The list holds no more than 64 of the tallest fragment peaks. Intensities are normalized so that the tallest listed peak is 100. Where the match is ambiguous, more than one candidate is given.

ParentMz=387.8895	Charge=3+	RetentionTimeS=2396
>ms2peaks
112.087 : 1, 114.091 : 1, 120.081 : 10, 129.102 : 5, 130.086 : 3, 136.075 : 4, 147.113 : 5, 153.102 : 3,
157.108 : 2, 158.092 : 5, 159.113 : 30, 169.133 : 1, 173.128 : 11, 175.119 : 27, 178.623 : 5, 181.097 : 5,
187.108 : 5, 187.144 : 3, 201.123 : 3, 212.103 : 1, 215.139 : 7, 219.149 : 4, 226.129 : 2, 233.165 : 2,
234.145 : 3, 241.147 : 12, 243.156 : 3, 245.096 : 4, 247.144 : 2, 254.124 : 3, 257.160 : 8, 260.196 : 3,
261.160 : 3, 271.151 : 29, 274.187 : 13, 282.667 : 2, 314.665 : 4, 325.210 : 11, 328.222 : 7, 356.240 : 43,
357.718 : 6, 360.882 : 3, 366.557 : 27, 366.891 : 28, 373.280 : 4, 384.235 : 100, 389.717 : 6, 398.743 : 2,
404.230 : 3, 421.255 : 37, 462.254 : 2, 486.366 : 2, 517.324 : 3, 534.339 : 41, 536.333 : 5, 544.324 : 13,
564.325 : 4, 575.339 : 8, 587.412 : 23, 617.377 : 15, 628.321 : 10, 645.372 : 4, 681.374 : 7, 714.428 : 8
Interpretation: RNIPM(ox)LFVR (99%)
Modified residues: oxidation on M5
Molecular formula: C52H88N16O12S
Monoisotopic mass: 1160.6488 Da
Bonds covered: 7 of 8
Taxon: Homo sapiens
Measured neutral mass: 1160.647 Da
Identified fragments: 384.235 b_3+ | 356.240 a_3+ | 534.339 y_4+ | 421.255 y_3+ | 271.151 b_2+ | 366.891 p-CH4SO+++ isotope | 175.119 y_1+ | 366.557 p-CH4SO+++ | 617.377 y_5-CH4SO+ | 274.187 y_2+ | 241.147 b_4++ | 628.321 b_5+ | 120.081 immonium F | 257.160 y_2-NH3+ | 714.428 y_6-CH4SO+ | 681.374 y_5+ | 389.717 y_6++ | 357.718 y_6-CH4SO++ | 158.092 y_1-NH3+ | 245.096 int(PM(ox)) | 564.325 b_5-CH4SO+ | 314.665 b_5++ | 219.149 int(FV-CO) | 261.160 int(LF) | 243.156 a_2+ | 404.230 y_3-NH3+ | 254.124 b_2-NH3+ | 247.144 int(FV) | 233.165 int(LF-CO) | 157.108 y_1-H2O+ | 112.087 immonium R-NH3

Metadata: The analysed material came from Homo sapiens. Peptides were generated by digestion with trypsin. MS/MS fragmentation: HCD.